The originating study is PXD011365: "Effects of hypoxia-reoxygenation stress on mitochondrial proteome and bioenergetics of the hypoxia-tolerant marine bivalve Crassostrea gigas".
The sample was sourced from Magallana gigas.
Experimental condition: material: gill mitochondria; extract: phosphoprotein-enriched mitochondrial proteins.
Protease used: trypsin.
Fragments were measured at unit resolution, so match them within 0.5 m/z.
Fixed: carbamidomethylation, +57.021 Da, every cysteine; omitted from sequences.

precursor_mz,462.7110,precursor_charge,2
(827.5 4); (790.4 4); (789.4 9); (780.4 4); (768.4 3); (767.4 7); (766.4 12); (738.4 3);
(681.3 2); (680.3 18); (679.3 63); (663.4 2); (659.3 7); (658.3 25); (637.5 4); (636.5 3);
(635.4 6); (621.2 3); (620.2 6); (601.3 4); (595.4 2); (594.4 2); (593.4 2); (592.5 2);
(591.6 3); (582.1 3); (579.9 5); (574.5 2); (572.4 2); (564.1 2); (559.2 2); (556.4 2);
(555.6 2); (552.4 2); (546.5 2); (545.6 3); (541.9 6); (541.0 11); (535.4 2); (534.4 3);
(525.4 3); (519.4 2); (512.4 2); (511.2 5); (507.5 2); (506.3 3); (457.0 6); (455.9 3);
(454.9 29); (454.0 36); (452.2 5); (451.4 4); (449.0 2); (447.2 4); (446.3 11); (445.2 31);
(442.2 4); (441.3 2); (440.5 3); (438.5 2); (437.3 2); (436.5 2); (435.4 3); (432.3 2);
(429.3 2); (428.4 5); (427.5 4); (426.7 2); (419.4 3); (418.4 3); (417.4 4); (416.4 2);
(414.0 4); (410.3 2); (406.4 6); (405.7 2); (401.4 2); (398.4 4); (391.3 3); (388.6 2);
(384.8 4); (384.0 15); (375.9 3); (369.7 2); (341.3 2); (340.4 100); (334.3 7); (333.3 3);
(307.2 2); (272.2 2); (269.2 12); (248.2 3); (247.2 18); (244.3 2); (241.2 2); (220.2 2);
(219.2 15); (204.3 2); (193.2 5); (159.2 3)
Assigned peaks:
159.2	b(2)
384.0	y(6)^2
454.0	parent-H2O^2
635.4	y(5)
636.5	y(5) 13C
766.4	y(6)
767.4	y(6) 13C
Possible sequences:
#1 ASMEDFPK (good)
Modified residues: none; Formula: C40H61N9O14S; Calculated monoisotopic mass: 923.4059 Da; Mass error: +1.7 ppm; Bonds covered: 2 of 7; Neutral mass: 923.407 Da; Order taken from the database: A1-S2, E4-K8